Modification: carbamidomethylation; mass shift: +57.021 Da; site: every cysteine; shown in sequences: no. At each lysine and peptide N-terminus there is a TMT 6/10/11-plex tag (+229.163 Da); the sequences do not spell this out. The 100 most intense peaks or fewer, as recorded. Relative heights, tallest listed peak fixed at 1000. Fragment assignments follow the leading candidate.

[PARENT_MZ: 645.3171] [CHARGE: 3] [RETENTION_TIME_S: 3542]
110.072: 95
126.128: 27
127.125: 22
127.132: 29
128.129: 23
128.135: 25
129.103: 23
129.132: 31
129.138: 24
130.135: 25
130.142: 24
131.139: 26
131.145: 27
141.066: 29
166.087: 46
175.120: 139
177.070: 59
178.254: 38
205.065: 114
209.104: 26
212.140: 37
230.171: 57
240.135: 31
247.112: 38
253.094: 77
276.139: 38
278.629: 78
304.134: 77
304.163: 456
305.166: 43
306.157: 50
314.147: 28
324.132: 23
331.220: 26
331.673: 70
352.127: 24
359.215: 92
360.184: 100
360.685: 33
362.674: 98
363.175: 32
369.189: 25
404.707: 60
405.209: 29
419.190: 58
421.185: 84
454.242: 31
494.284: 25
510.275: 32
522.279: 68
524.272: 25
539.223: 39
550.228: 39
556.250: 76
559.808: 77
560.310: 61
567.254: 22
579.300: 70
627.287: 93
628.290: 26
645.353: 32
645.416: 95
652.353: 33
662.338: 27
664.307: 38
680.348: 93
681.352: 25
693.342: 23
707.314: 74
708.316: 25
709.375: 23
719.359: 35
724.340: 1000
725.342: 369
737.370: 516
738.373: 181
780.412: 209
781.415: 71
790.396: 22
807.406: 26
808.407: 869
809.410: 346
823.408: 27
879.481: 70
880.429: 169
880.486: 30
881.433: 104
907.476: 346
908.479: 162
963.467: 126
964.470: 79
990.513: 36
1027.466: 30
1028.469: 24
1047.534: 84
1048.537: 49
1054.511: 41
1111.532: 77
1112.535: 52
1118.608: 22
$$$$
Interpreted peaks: 175.12 y1 +R, 304.16 y2 +E, 419.19 y3 +D, 556.25 y4 +H, 278.63 y4^2, 627.29 y5 +A, 314.15 y5^2, 724.34 y6 +P, 362.67 y6^2, 823.41 y7 +V, 880.43 y8 +G, 1027.47 y9 +M[+15.9949], 359.22 b1 +E, 522.28 b2 +Y, 579.30 b3 +G, 680.35 b4 +T, 737.37 b5 +G, 808.41 b6 +A, 907.48 b7 +V, 1054.51 b8 +M[+15.9949], 1111.53 b9 +G, 539.22 y4-NH3, 707.31 y6-NH3, 963.47 y9-CH4SO, 662.34 b4-H2O, 719.36 b5-H2O, 790.40 b6-H2O, 990.51 b8-CH4SO, 1047.53 b9-CH4SO, 331.22 a1, 494.28 a2, 652.35 a4, 709.38 a5, 780.41 a6, 879.48 a7, 177.07 int(M[+15.9949]G-CO), 205.07 int(M[+15.9949]G), 209.10 int(AH), 247.11 int(VM[+15.9949]), 253.09 int(HD), 304.13 int(VM[+15.9949]G), 306.16 int(PAH), 324.13 int(AHD), 421.19 int(PAHD), 550.23 int(PAHDE), 110.07 Imm-H, 230.17 whole tag, 126.13 reporter ion, 127.13 reporter ion, 127.13 reporter ion, 128.13 reporter ion, 128.14 reporter ion, 129.13 reporter ion, 129.14 reporter ion, 130.14 reporter ion, 130.14 reporter ion, 131.14 reporter ion, 131.15 reporter ion, 305.17 y2 M+1, 363.18 y6^2 M+1, 628.29 y5 M+1, 681.35 b4 M+1, 708.32 y6-NH3 M+1, 725.34 y6 M+1, 738.37 b5 M+1, 781.42 a6 M+1, 809.41 b6 M+1, 880.49 a7 M+1, 881.43 y8 M+1, 908.48 b7 M+1, 964.47 y9-CH4SO M+1, 1028.47 y9 M+1, 1048.54 b9-CH4SO M+1, 1112.54 b9 M+1
Interpretation: EYGTGAVM[+15.9949]GVPAHDER
Reliability: confident, 99%
Modifications: oxidation on M8
Matched intensity: 88%
Species: Desulfitobacterium hafniense
Measured neutral mass: 1932.929 Da
Residues whose order the peaks leave open: none

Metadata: Taxonomy: Desulfitobacterium hafniense DCB-2. Sample details: strain: DCB-2; material: cells; extract: OFF-Gel peptide fraction; fraction: 02. The protease used was trypsin. Spectra were acquired by HCD fragmentation; the instrument was Orbitrap Fusion Lumos.